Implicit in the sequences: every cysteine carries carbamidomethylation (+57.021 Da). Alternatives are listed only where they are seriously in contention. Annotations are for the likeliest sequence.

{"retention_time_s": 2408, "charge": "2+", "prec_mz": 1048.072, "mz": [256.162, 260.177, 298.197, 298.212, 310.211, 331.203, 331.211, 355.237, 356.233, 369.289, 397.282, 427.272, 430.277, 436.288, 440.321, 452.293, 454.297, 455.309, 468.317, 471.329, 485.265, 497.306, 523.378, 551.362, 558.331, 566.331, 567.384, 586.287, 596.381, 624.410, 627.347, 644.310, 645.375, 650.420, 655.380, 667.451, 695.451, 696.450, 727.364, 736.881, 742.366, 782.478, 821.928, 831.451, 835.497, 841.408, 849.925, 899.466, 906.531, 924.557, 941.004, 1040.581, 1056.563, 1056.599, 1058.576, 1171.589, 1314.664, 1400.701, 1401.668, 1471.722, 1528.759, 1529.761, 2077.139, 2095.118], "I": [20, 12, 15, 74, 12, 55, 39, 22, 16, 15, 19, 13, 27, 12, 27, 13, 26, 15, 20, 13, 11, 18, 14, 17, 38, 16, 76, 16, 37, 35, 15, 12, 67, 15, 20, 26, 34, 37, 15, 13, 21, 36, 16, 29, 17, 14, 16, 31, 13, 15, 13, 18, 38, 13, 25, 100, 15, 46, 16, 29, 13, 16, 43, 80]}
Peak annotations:
- b3, 298.212
- y3, 331.211
- internal VVVG, 355.237
- a4, 369.289
- b4, 397.282
- y4, 430.277
- b5-H2O, 436.288
- b5, 454.297
- y6, 558.331
- b6, 567.384
- y11++, 586.287
- b7, 624.410
- y7-H2O, 627.347
- y7, 645.375
- a8, 667.451
- b8, 695.451
- y15-H2O++, 727.364
- b9, 782.478
- y8, 831.451
- b10-H2O, 835.497
- y18-NH3++, 841.408
- y18++, 849.925
- y19++, 899.466
- b11-H2O, 906.531
- b11, 924.557
- y10, 1056.563
- y11, 1171.589
- y14, 1400.701
- y15, 1471.722
- y16, 1528.759
- y16 M+1, 1529.761
Ranking:
#1 VVVVGLGASAADPQWSGAVVGR: 0.99
Modifications: none | Matched intensity: 58% | Bonds covered: 14 of 21 | Protein match: Probable cytosol aminopeptidase (pepA, A0A0H3C759) | Protein positions: 112-133 | Residues whose order the peaks leave open: P13-Q14, G17-A18, V20-R22

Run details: Source organism: Caulobacter vibrioides NA1000. The sample: strain: NA1000; material: whole cells. The digest was prepared with trypsin. Spectra from timsTOF Pro.